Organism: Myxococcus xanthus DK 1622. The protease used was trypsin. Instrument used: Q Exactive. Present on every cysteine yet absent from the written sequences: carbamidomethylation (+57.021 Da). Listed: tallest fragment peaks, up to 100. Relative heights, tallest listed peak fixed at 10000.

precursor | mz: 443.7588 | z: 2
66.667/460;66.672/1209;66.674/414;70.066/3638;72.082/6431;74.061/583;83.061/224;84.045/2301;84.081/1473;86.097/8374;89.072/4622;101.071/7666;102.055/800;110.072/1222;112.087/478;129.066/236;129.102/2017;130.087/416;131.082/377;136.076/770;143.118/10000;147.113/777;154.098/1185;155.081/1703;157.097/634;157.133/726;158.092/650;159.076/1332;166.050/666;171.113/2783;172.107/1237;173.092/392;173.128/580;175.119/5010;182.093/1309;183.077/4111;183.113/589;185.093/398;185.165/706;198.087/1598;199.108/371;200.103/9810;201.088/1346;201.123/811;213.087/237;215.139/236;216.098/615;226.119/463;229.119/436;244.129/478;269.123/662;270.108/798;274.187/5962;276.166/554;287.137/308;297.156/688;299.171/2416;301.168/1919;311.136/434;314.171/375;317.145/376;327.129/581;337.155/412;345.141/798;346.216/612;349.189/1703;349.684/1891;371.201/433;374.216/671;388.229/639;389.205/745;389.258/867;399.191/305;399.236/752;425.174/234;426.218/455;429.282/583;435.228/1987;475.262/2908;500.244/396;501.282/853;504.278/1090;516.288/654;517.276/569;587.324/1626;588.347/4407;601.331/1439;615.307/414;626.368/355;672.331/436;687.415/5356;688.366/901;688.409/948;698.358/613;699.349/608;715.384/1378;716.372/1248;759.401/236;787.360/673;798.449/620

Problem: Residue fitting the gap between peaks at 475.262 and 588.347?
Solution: Difference 113.085, in line with leucine or isoleucine (L/I) (residue mass 113.084).

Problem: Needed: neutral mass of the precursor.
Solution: The value is 885.503 Da, the product of (m/z − 1.00728) and 2.

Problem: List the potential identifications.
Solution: AQVITAQR
Probability correct: 98%

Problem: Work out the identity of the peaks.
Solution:
  200.103 b2
  86.097 imm(L/I)
  101.071 imm(Q)
  72.082 imm(V)
  687.415 y6
  175.119 y1
  588.347 y5
  183.077 b2-NH3
  475.262 y4
  299.171 b3
  84.045 imm(Q-NH3)
  182.093 b2-H2O
  172.107 a2
  399.236 y7-H2O²⁺
  374.216 y3
  158.092 y1-NH3
  798.449 y7-NH3
  74.061 imm(T)
  112.087 imm(R-NH3)
Further peaks fit a co-eluting peptide: GLQAQNVR [z=2] - b2 171.113, y2 274.187, y3 388.229, y4 516.288, y5 587.324, y6 715.384